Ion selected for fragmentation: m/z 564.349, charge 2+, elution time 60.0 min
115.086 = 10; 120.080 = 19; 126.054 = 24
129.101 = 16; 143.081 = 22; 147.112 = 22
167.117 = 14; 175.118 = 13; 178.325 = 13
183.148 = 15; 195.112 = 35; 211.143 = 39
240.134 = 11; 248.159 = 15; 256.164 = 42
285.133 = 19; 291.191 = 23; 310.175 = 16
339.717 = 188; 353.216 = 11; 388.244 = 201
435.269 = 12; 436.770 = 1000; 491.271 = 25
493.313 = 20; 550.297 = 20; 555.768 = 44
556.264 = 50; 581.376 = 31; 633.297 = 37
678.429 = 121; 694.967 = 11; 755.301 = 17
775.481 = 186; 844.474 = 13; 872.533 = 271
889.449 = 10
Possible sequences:
1. AALPPPPIVPR | 99%
PTMs: none
Chemical formula: C54H90N14O12
Theoretical neutral mass: 1126.6863 Da
Intensity explained: 85%
Backbone bonds with an ion: 6 of 10
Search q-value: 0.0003
Order not fixed by the main ion series: P7-P10
Ion assignments: 115.086 (a2), 143.081 (b2), 167.117 (internal-PP-CO), 175.118 (y1), 183.148 (internal-LP-CO), 195.112 (internal-PP), 211.143 (internal-LP), 256.164 (b3), 291.191 (y5++), 339.717 (y6++), 353.216 (b4), 388.244 (y7++), 436.770 (y8++), 493.313 (y9++), 581.376 (y5), 678.429 (y6), 775.481 (y7), 872.533 (y8)

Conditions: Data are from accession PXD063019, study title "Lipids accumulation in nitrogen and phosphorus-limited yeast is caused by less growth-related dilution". Species listed for the study: Yarrowia lipolytica and Rhodotorula toruloides. Sample conditions: strain: IFO0880; material: cells; method: label-free data-dependent acquisition, Orbitrap Fusion Lumos. Digested with trypsin. Precursors were fragmented using HCD.